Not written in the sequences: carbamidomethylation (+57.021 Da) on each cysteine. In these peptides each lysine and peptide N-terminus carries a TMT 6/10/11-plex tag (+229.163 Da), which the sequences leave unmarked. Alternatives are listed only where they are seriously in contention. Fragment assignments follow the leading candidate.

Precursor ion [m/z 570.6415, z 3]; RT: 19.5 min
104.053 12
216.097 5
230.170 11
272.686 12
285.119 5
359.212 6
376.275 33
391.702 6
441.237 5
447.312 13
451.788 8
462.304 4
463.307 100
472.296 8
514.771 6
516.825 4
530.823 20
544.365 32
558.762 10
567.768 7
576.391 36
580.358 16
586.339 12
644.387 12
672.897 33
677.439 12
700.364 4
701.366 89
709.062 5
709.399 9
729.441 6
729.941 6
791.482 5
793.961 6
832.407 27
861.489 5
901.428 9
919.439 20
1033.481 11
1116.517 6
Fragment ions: imm(M) = 104.053; internal NT = 216.097; intact tag = 230.170; b1 = 359.212; y1 = 376.275; y2 = 463.307; b2 = 472.296; y3 = 576.391; b3 = 586.339; y4 = 677.439; b4 = 701.366; y5 = 791.482; b5 = 832.407; y6-NH3 = 861.489; b6-H2O = 901.428; b6 = 919.439; b7 = 1033.481; b8-H2O = 1116.517
Interpretation: EINDMSNTLSK 0.99
Mods: only the fixed ones
Molecular formula: C66[13C]8H126N16[15N]2O25S
Calculated mass: 1708.9071 Da
Taxon: Chaetomium thermophilum
Order taken from the database: none

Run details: The sample derives from Thermochaetoides thermophila. Sample details: strain: CGMCC 3.17990; material: mycelium; medium: CCM medium; time: 3 days growth; temperature: 30, 50 and 55 °C mixed in one TMT set; fraction: 16. Protease used: trypsin. Acquisition details: instrument Q Exactive Plus, fragmentation HCD.